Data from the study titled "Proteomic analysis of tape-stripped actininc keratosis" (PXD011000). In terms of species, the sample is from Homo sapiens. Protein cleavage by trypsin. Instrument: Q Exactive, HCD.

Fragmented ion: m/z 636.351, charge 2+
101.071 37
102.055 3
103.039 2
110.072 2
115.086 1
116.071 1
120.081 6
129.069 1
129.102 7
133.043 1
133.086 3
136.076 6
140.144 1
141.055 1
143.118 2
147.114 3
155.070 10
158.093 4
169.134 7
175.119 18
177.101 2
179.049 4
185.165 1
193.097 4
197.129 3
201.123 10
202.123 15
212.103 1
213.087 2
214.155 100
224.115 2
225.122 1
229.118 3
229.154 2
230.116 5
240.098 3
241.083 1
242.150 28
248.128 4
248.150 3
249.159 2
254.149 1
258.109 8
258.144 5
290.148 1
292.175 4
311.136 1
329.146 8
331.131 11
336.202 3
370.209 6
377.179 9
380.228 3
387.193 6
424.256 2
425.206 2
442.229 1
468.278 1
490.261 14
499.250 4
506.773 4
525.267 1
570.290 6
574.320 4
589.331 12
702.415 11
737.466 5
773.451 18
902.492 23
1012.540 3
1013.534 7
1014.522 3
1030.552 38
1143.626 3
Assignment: [+57.0215]-ALQEALVLSDR - 0.80
Neutral mass: 1270.687 Da
Peaks accounted for:
214.155,a(2)
1030.552,y(9)
101.071,a(1)
242.150,b(2)
902.492,y(8)
175.119,y(1)
773.451,y(7)
490.261,y(4)
589.331,y(5)
702.415,y(6)
201.123,internal LS
377.179,y(3)
258.109,internal QE
329.146,internal QEA
1013.534,y(9)-NH3
370.209,b(3)
570.290,b(5)
230.116,internal QE-CO
499.250,b(4)
158.093,y(1)-NH3
506.773,y(9)-H2O(2+)
102.055,imm(E)
240.098,internal QE-H2O
1012.540,y(9)-H2O
1143.626,y(10)
311.136,internal QEA-H2O
442.229,internal LQEA
290.148,y(2)